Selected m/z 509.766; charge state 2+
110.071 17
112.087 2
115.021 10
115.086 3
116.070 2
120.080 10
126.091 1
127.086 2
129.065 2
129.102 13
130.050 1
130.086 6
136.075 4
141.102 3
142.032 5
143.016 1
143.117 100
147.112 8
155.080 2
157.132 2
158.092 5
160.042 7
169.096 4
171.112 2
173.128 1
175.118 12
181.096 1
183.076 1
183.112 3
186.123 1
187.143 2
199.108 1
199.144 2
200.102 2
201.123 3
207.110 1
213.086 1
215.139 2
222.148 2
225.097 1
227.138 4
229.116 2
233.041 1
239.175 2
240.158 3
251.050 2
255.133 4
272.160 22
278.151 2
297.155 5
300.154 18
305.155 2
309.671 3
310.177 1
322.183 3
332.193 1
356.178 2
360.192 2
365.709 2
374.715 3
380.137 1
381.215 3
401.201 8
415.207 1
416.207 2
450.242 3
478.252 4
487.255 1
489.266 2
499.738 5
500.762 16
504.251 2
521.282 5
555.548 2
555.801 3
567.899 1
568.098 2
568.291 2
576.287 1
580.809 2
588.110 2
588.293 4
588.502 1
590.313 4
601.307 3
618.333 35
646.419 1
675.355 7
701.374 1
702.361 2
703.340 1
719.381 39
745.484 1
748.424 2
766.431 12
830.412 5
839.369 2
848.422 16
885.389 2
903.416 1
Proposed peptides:
1. (cam)-LETPAQFR (prob. 75%)
Observed mass: 1017.517 Da
Annotated peaks:
imm(R-NH3) 112.087
imm(F) 120.080
PA-CO internal 141.102
a1 143.117
y1-NH3 158.092
PA internal 169.096
b1 171.112
y1 175.118
TP-H2O internal 181.096
TP internal 199.108
AQ internal 200.102
a2 272.160
PAQ internal 297.155
b2 300.154
y5 2+ 309.671
y2 322.183
y6 2+ 360.192
b3 401.201
y3 450.242
precursor-H2O 2+ 500.762
y4-NH3 504.251
y4 521.282
y5-NH3 601.307
y5 618.333
y6-H2O 701.374
y6-NH3 702.361
y6 719.381
y7-H2O 830.412
y7 848.422

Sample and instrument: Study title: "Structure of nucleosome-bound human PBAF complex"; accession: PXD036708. The sample analysed here came from Homo sapiens. PBAF (expressed in Expi293F cells) mixed 1:1 with acetylated nucleosome plus ADP-BeF3, cross-linked with DSS, acetone precipitated, reduced, alkylated, trypsin digested, C18 desalted; EASY-nLC, Q Exactive DDA, pLink2 analysis. The digestion used trypsin. The peptide ions were fragmented by HCD; the mass spectrometer was Q Exactive.